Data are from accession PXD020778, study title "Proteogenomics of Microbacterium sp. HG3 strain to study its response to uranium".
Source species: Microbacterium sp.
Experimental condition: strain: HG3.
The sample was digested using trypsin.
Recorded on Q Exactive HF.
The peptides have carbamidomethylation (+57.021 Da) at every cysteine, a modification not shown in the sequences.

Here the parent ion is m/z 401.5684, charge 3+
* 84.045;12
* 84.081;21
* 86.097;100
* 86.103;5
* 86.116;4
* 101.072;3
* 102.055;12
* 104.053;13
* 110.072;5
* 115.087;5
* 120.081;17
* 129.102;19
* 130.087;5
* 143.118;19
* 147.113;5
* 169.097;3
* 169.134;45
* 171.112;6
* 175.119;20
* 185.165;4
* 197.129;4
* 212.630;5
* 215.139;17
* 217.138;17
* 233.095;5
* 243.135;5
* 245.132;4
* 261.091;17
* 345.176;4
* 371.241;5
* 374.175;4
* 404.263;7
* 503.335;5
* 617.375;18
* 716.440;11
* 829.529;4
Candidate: LMELVNVTRK
How sure: 0.99
Mods: none
Formula: C52H95N15O15S
Theoretical neutral mass: 1201.6853 Da
Precursor mass error: -1.6 ppm
Explained intensity: 66%
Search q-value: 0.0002
Measured neutral mass: 1201.683 Da
Annotation: Imm-E-H2O (84.05), Imm-K-NH3 (84.08), Imm-L/I (86.10), Imm-E (102.06), Imm-M (104.05), y1-H2O (129.10), y1-NH3 (130.09), y1 (147.11), internal EL-CO (215.14), a2 (217.14), internal ME-CO (233.10), internal EL (243.14), b2 (245.13), internal ME (261.09), b3 (374.18), y3 (404.26), y4 (503.34), y5 (617.38), y6 (716.44), y7 (829.53)